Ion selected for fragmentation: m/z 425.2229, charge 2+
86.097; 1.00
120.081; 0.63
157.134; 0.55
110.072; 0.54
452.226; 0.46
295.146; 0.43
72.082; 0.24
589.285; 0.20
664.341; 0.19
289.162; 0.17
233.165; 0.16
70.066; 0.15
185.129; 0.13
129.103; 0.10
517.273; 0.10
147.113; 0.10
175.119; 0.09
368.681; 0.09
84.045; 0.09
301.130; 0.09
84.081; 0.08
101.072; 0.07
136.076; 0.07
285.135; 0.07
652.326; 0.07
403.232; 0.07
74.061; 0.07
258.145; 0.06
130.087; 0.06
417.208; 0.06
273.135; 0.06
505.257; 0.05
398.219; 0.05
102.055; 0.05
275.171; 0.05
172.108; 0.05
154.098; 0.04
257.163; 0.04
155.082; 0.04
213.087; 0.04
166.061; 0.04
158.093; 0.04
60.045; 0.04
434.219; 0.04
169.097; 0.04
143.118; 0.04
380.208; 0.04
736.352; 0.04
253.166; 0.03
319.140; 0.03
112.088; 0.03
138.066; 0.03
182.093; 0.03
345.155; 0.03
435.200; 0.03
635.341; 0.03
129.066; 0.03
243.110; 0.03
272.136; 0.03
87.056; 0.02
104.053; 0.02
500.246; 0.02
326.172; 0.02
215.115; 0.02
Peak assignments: 86.097 L/I immonium | 120.081 F immonium | 110.072 H immonium | 452.226 y4 | 295.146 y5(2+) | 589.285 y5 | 289.162 y3 | 233.165 a2 | 175.119 y1 | 368.681 y6(2+) | 301.130 int(HY) | 136.076 Y immonium | 285.135 int(FH) | 273.135 int(HY-CO) | 398.219 b3 | 158.093 y1-NH3 | 380.208 b3-H2O | 736.352 y6 | 112.088 R-NH3 immonium | 435.200 y4-NH3 | 272.136 y3-NH3 | 215.115 y2-NH3
Ranking: {"LFHYGGR": "99%"}
Molecular formula: C40H56N12O9
Calculated mass: 848.4293 Da
Matched intensity: 59%
Cleavages seen: 5 of 6
Measured neutral mass: 848.431 Da
Order not shown by the fragments: none

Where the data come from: Cleavage enzyme: trypsin. Precursor fragmentation: HCD.